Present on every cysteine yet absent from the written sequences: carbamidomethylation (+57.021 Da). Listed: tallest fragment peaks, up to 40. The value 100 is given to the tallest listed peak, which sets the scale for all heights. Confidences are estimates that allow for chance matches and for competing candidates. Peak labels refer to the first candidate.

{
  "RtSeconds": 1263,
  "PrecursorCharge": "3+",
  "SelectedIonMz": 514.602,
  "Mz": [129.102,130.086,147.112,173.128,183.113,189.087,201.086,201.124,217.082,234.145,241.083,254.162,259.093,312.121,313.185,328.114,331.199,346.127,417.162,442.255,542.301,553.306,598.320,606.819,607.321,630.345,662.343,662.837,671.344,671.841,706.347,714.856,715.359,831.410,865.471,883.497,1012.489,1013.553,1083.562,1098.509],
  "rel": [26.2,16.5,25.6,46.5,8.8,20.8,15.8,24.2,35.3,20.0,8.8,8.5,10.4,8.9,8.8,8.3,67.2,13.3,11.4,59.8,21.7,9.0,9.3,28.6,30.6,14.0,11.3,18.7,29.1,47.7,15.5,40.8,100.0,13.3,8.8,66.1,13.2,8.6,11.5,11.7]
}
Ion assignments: 147.112 y(1), 234.145 y(2), 331.199 y(3), 630.345 y(6), 883.497 y(8), 442.255 y(8)^2, 1083.562 y(10), 542.301 y(10)^2, 606.819 y(11)^2, 671.344 y(12)^2, 714.856 y(13)^2, 201.124 b(2), 129.102 y(1)-H2O, 130.086 y(1)-NH3, 313.185 y(3)-H2O, 662.343 y(12)-H2O^2, 706.347 y(13)-NH3^2, 183.113 b(2)-H2O, 173.128 a(2), 189.087 SE-CO internal, 201.086 EA internal, 217.082 SE internal, 241.083 EE-H2O internal, 254.162 PR internal, 259.093 EE internal, 328.114 SEE-H2O internal, 346.127 SEE internal, 417.162 SEEA internal, 607.321 y(11)^2 isotope, 671.841 y(12)^2 isotope
Top hit: LSEEAEPRPTTPSK
Reliability: 0.99
Organism: Mus musculus | Precursor neutral mass: 1540.784 Da | Stretches of unproven order: A5-E6, P7-R8, P9-T11

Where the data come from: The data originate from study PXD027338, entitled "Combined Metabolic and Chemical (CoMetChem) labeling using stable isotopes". The specimen is from Mus musculus. Recorded for this sample: strain: RAW 264.7; material: histones from macrophage cell nuclei; extract: acid extraction, chemical acetylation with 13C4,D6-acetic anhydride, tryptic digest; method: nano-LC-MS/MS, Orbitrap, DDA with inclusion list. The peptides result from digestion with trypsin. Tandem mass spectra were obtained by HCD.